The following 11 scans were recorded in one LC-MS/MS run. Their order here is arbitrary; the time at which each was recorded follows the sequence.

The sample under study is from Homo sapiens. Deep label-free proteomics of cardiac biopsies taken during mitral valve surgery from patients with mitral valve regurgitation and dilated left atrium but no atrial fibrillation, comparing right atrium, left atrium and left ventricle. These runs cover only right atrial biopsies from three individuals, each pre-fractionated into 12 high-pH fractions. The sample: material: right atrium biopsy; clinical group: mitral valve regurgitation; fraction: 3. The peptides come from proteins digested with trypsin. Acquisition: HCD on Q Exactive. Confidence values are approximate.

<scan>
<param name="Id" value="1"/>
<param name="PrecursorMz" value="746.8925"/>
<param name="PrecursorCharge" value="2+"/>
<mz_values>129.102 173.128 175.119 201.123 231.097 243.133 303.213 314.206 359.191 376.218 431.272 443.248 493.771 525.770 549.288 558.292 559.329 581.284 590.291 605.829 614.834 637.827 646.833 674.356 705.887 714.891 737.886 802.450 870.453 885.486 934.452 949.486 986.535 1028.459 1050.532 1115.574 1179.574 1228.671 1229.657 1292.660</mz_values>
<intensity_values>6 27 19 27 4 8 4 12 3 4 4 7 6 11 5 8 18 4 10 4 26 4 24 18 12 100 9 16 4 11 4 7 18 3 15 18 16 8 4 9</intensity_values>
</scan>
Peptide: SIIETM[Oxidation]KDQQKR
Match probability: 0.99
Fragment ions: 175.119: y1 | 303.213: y2 | 431.272: y3 | 559.329: y4 | 674.356: y5 | 802.450: y6 | 949.486: y7 | 1050.532: y8 | 525.770: y8 2+ | 1179.574: y9 | 590.291: y9 2+ | 1292.660: y10 | 646.833: y10 2+ | 201.123: b2 | 314.206: b3 | 443.248: b4 | 934.452: b8 | 885.486: y7-CH4SO | 986.535: y8-CH4SO | 493.771: y8-CH4SO 2+ | 1115.574: y9-CH4SO | 558.292: y9-CH4SO 2+ | 581.284: y9-H2O 2+ | 614.834: y10-CH4SO 2+ | 637.827: y10-H2O 2+ | 870.453: b8-CH4SO | 173.128: a2 | 714.891: precursor-CH4SO 2+ | 737.886: precursor-H2O 2+ | 231.097: internal ET | 243.133: internal IE
Eluted at 9.7 min

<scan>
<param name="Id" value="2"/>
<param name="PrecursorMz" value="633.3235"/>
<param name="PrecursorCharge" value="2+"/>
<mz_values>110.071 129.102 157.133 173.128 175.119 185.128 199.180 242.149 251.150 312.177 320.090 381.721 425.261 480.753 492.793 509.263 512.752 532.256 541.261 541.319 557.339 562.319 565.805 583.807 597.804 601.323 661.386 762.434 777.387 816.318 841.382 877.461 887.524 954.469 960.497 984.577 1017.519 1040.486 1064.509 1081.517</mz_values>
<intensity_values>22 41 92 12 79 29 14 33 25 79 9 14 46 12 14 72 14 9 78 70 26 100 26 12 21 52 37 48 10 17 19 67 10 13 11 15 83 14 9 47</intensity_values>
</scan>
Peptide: ALGM[Oxidation]DTVHIHR
Match probability: 0.99
Fragment ions: 175.119: y1 | 312.177: y2 | 425.261: y3 | 562.319: y4 | 661.386: y5 | 762.434: y6 | 381.721: y6 2+ | 877.461: y7 | 512.752: y8 2+ | 1081.517: y9 | 541.261: y9 2+ | 597.804: y10 2+ | 185.128: b2 | 242.149: b3 | 841.382: b8 | 954.469: b9 | 960.497: y8-CH4SO | 480.753: y8-CH4SO 2+ | 1017.519: y9-CH4SO | 509.263: y9-CH4SO 2+ | 532.256: y9-H2O 2+ | 565.805: y10-CH4SO 2+ | 777.387: b8-CH4SO | 157.133: a2 | 601.323: precursor-CH4SO 2+ | 251.150: internal HI | 320.090: internal GM[Oxidation]D | 110.071: immonium H
Eluted at 17.2 min

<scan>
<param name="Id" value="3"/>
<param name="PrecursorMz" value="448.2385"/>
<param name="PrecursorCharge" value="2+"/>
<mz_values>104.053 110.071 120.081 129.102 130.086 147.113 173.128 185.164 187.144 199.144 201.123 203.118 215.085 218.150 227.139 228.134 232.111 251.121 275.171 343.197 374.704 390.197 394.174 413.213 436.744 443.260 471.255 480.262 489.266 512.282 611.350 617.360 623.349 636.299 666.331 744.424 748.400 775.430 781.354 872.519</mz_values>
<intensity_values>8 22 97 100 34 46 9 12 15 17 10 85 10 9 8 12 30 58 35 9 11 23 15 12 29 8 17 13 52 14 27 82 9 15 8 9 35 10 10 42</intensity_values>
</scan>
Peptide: FMKVDGAK
Match probability: 0.99
Fragment ions: 147.113: y1 | 218.150: y2 | 275.171: y3 | 390.197: y4 | 489.266: y5 | 617.360: y6 | 748.400: y7 | 374.704: y7 2+ | 129.102: y1-H2O | 130.086: y1-NH3 | 201.123: y2-NH3 | 471.255: y5-H2O | 251.121: a2 | 343.197: internal KVD | 104.053: immonium M | 120.081: immonium F
Eluted at 12.6 min

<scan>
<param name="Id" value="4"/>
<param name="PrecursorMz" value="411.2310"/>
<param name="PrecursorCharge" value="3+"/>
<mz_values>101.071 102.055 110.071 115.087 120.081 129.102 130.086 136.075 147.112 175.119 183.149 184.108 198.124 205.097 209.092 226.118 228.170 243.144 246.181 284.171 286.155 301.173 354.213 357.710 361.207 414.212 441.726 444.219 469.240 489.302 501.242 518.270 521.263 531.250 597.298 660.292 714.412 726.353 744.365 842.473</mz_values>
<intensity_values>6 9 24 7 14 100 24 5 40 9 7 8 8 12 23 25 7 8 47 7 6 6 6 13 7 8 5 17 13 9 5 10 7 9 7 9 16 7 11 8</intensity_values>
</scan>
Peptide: NKFGAPQKDVK
Match probability: 0.99
Fragment ions: 147.112: y1 | 246.181: y2 | 361.207: y3 | 489.302: y4 | 714.412: y6 | 357.710: y6 2+ | 842.473: y8 | 243.144: b2 | 518.270: b5 | 129.102: y1-H2O | 130.086: y1-NH3 | 228.170: y2-H2O | 226.118: b2-NH3 | 501.242: b5-NH3 | 726.353: b7-NH3 | 205.097: internal FG | 354.213: internal PQK | 469.240: internal PQKD | 101.071: immonium Q | 120.081: immonium F
Eluted at 9.5 min

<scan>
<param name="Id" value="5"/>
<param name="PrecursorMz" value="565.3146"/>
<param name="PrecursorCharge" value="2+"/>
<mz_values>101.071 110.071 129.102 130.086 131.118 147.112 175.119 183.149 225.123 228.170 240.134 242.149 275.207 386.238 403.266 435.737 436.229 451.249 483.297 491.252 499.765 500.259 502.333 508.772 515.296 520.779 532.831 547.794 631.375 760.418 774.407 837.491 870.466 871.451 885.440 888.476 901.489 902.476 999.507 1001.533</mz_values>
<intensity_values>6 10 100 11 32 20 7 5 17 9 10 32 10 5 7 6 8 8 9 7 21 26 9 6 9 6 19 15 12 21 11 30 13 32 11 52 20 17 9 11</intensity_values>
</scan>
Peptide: LQQEEVQKK
Match probability: 0.99
Fragment ions: 147.112: y1 | 275.207: y2 | 403.266: y3 | 502.333: y4 | 631.375: y5 | 760.418: y6 | 888.476: y7 | 508.772: y8 2+ | 242.149: b2 | 129.102: y1-H2O | 130.086: y1-NH3 | 386.238: y3-NH3 | 870.466: y7-H2O | 871.451: y7-NH3 | 435.737: y7-H2O 2+ | 436.229: y7-NH3 2+ | 999.507: y8-NH3 | 499.765: y8-H2O 2+ | 500.259: y8-NH3 2+ | 225.123: b2-NH3 | 101.071: immonium Q
Eluted at 6.9 min

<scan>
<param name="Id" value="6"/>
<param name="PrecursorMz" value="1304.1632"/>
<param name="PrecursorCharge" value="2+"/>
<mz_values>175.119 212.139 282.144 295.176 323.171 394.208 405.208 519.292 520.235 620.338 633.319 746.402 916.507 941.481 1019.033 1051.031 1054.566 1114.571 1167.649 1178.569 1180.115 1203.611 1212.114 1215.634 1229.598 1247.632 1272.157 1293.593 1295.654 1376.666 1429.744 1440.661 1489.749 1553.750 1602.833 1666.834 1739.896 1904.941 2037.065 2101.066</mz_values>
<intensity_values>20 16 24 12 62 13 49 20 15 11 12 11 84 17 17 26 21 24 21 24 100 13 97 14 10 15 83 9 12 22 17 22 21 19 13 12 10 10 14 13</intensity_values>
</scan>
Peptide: [Acetyl]-AAPPQPVTHLIFDM[Oxidation]DGLLLDTER
Match probability: 0.99
Fragment ions: 175.119: y1 | 405.208: y3 | 520.235: y4 | 633.319: y5 | 746.402: y6 | 916.507: y8 | 1178.569: y10 | 1293.593: y11 | 1440.661: y12 | 1553.750: y13 | 1666.834: y14 | 1904.941: y16 | 2101.066: y18 | 1051.031: y18 2+ | 1212.114: y21 2+ | 1247.632: y22 2+ | 282.144: b3 | 941.481: b9 | 1054.566: b10 | 1167.649: b11 | 1429.744: b13 | 1114.571: y10-CH4SO | 1229.598: y11-CH4SO | 1376.666: y12-CH4SO | 1489.749: y13-CH4SO | 1602.833: y14-CH4SO | 1739.896: y15-CH4SO | 2037.065: y18-CH4SO | 1019.033: y18-CH4SO 2+ | 1180.115: y21-CH4SO 2+ | 1203.611: y21-NH3 2+ | 1215.634: y22-CH4SO 2+ | 1272.157: precursor-CH4SO 2+ | 1295.654: precursor-NH3 2+ | 323.171: internal PPQ | 394.208: internal APPQ | 519.292: internal PPQPV | 620.338: internal PPQPVT
Eluted at 57.2 min

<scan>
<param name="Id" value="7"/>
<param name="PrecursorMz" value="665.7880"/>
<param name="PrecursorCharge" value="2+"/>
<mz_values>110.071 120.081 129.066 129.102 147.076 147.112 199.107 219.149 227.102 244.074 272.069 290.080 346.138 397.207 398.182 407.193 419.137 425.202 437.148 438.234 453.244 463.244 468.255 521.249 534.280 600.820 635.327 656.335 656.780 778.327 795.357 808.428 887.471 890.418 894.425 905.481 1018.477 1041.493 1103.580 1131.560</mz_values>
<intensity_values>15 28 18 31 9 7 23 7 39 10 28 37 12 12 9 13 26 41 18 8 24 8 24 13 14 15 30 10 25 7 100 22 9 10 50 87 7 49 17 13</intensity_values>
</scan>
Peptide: EC[Carbamidomethyl]FVC[Carbamidomethyl]TAC[Carbamidomethyl]RK
Match probability: 0.99
Fragment ions: 147.112: y1 | 463.244: y3 | 534.280: y4 | 635.327: y5 | 795.357: y6 | 398.182: y6 2+ | 894.425: y7 | 1041.493: y8 | 521.249: y8 2+ | 290.080: b2 | 437.148: b3 | 129.102: y1-H2O | 778.327: y6-NH3 | 272.069: b2-H2O | 419.137: b3-H2O | 656.780: precursor-H2O 2+ | 120.081: immonium F
Eluted at 16.3 min

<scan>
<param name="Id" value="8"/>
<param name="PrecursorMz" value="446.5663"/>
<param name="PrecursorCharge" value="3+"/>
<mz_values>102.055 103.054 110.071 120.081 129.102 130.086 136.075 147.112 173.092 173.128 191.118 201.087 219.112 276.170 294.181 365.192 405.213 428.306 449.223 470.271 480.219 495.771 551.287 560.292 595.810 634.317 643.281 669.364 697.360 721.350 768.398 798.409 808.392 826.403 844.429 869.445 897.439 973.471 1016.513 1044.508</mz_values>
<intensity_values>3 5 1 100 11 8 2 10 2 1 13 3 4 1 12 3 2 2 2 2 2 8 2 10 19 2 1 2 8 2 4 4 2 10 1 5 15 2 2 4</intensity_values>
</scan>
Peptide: FAELRSPNEFK
Match probability: 0.99
Fragment ions: 147.112: y1 | 294.181: y2 | 634.317: y5 | 721.350: y6 | 495.771: y8 2+ | 560.292: y9 2+ | 595.810: y10 2+ | 219.112: b2 | 1044.508: b9 | 129.102: y1-H2O | 130.086: y1-NH3 | 276.170: y2-H2O | 405.213: y3-H2O | 551.287: y9-H2O 2+ | 191.118: a2 | 1016.513: a9 | 173.092: internal AE-CO | 201.087: internal AE | 470.271: internal AELR | 102.055: immonium E | 120.081: immonium F
Eluted at 28.4 min

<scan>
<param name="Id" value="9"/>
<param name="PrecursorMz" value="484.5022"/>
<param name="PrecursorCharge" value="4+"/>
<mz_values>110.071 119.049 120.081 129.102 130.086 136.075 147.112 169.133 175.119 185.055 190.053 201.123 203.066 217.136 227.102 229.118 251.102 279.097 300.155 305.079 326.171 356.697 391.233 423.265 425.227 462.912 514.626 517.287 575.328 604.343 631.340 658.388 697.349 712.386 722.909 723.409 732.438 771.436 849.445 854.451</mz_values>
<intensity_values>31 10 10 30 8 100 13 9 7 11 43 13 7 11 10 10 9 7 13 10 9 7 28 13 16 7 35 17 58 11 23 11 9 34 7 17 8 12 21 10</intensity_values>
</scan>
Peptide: YDDPEVQKDIKNVPFK
Match probability: 0.99
Fragment ions: 147.112: y1 | 391.233: y3 | 604.343: y5 | 732.438: y6 | 423.265: y7 2+ | 658.388: y11 2+ | 722.909: y12 2+ | 771.436: y13 2+ | 514.626: y13 3+ | 279.097: b2 | 129.102: y1-H2O | 130.086: y1-NH3 | 251.102: a2 | 326.171: internal PEV | 697.349: internal PEVQKD | 120.081: immonium F | 136.075: immonium Y
Eluted at 35.3 min

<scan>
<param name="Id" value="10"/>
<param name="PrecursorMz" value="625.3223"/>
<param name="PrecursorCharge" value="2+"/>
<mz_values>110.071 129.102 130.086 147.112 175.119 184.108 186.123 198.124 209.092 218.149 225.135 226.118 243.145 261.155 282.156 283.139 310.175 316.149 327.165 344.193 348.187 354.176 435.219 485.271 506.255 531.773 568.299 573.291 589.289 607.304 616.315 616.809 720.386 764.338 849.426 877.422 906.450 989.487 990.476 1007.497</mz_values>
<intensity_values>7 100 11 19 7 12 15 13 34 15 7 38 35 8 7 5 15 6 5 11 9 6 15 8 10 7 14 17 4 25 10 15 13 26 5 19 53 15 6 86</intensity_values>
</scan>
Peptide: NKTGEITASSNK
Match probability: 0.99
Fragment ions: 147.112: y1 | 261.155: y2 | 348.187: y3 | 435.219: y4 | 506.255: y5 | 607.304: y6 | 720.386: y7 | 849.426: y8 | 906.450: y9 | 1007.497: y10 | 568.299: y11 2+ | 243.145: b2 | 344.193: b3 | 989.487: b10 | 129.102: y1-H2O | 130.086: y1-NH3 | 589.289: y6-H2O | 990.476: y10-NH3 | 225.135: b2-H2O | 226.118: b2-NH3 | 327.165: b3-NH3 | 616.315: precursor-H2O 2+ | 616.809: precursor-NH3 2+
Eluted at 6.7 min

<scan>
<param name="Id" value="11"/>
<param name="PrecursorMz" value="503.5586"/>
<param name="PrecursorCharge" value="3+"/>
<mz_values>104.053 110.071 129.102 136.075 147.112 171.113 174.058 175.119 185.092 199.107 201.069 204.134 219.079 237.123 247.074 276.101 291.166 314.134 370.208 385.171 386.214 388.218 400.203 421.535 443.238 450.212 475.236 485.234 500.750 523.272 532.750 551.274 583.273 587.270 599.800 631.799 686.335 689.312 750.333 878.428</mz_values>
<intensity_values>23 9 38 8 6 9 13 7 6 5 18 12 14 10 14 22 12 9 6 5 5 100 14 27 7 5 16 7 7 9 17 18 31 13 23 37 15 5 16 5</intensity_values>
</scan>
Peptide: MDPTDAKYHM[Oxidation]QR
Match probability: 0.99
Fragment ions: 175.119: y1 | 450.212: y3 | 587.270: y4 | 750.333: y5 | 878.428: y6 | 475.236: y7 2+ | 532.750: y8 2+ | 583.273: y9 2+ | 631.799: y10 2+ | 421.535: y10 3+ | 689.312: y11 2+ | 247.074: b2 | 386.214: y3-CH4SO | 523.272: y4-CH4SO | 686.335: y5-CH4SO | 443.238: y7-CH4SO 2+ | 500.750: y8-CH4SO 2+ | 551.274: y9-CH4SO 2+ | 599.800: y10-CH4SO 2+ | 219.079: a2 | 314.134: internal DPT | 385.171: internal PTDA | 104.053: immonium M | 110.071: immonium H | 136.075: immonium Y
Eluted at 11.4 min